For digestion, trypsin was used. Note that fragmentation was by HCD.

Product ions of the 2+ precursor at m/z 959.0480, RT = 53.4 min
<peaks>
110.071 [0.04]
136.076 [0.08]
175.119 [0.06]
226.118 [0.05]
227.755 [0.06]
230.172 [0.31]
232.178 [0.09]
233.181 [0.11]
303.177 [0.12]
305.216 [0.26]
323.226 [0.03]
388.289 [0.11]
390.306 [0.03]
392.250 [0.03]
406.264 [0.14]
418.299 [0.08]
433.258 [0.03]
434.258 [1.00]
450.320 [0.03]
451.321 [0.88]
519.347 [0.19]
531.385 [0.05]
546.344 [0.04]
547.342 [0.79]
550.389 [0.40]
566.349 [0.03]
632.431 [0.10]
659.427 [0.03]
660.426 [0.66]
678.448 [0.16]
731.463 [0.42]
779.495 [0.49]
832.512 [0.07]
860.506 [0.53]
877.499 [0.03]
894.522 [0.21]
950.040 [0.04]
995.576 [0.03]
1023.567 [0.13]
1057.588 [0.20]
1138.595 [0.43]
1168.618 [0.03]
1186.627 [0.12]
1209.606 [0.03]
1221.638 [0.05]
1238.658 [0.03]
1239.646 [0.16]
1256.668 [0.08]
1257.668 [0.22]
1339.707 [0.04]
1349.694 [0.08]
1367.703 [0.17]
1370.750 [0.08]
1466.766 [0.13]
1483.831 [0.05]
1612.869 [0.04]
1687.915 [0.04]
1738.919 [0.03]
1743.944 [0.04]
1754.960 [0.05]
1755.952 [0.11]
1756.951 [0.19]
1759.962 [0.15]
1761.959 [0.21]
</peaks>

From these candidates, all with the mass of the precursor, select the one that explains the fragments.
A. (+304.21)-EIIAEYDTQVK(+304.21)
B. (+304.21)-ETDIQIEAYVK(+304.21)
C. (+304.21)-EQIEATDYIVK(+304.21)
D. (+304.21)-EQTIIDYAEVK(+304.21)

Answer: A
Matching the b and y ions to the spectrum gives 20 for A, 6 for B, 6 for C and 7 for D.

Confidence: 0.99
Fragment assignments: [(451.32, "y1"), (550.39, "y2"), (678.45, "y3"), (779.50, "y4"), (894.52, "y5"), (1057.59, "y6"), (1186.63, "y7"), (1257.67, "y8"), (1370.75, "y9"), (1483.83, "y10"), (434.26, "b1"), (547.34, "b2"), (660.43, "b3"), (731.46, "b4"), (860.51, "b5"), (1023.57, "b6"), (1138.60, "b7"), (1239.65, "b8"), (1367.70, "b9"), (1466.77, "b10"), (877.50, "y5-NH3"), (1168.62, "y7-H2O"), (1221.64, "b8-H2O"), (1349.69, "b9-H2O"), (406.26, "a1"), (519.35, "a2"), (632.43, "a3"), (832.51, "a5"), (995.58, "a6"), (1339.71, "a9"), (950.04, "p-H2O^2"), (136.08, "immonium Y"), (305.22, "whole tag")]